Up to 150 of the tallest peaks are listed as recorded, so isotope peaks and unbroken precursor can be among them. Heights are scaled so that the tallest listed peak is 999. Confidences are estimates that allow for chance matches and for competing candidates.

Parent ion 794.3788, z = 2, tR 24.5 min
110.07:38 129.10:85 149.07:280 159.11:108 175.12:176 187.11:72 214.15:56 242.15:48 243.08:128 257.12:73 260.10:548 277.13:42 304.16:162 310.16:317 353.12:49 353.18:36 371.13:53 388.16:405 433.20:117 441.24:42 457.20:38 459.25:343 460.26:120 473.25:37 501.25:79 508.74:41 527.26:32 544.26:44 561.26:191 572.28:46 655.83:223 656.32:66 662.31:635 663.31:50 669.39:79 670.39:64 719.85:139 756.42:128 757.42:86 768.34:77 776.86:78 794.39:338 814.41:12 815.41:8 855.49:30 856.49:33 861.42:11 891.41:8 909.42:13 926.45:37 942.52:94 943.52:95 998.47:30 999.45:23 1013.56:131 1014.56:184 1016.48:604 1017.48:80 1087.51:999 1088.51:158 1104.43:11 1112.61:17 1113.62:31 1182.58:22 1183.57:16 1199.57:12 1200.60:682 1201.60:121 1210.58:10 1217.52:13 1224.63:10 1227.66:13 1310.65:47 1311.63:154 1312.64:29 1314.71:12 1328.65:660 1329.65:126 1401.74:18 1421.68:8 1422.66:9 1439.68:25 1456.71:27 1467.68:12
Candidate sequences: {"MQQLAK(+226.08)TQEER": "highly likely"}
Elemental formula: C65H110N20O22S2
Share of listed intensity explained: 69%
Protein: Heat shock protein 75 kDa, mitochondrial (TRAP1, Q12931)
Residues: 624-634
Observed mass: 1586.743 Da
Ion assignments:
* 1087.51 = y7
* 1200.60 = y8
* 1328.65 = y9
* 662.31 = y5
* 1016.48 = y6
* 260.10 = b2
* 388.16 = b3
* 655.83 = y9-18^2+
* 561.26 = y4
* 175.12 = y1
* 304.16 = y2
* 1088.51 = y7 M+1
* 1311.63 = y9-17
* 719.85 = y10-18^2+
* 243.08 = b2-17
* 1329.65 = y9 M+1
* 1201.60 = y8 M+1
* 433.20 = y3
* 1017.48 = y6 M+1
* 501.25 = b4
* 257.12 = int QQ
* 656.32 = y9-18^2+ M+1
* 214.15 = int QL-28
* 371.13 = b3-17
* 663.31 = y5 M+1
* 242.15 = int QL
* 1310.65 = y9-18
* 572.28 = b5
* 544.26 = y7^2+
* 441.24 = int QQLA
* 508.74 = y6^2+
* 926.45 = b6
* 473.25 = a4
* 527.26 = int AK(+226.08)T
* 998.47 = y6-18
* 1312.64 = y9-17 M+1
* 1456.71 = y10
* 1439.68 = y10-17
* 999.45 = y6-17
* 1182.58 = y8-18
* 909.42 = b6-17

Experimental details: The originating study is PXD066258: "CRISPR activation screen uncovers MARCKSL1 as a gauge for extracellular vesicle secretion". The sample under study is from Homo sapiens. Protein cleavage by trypsin. Fragmentation by HCD.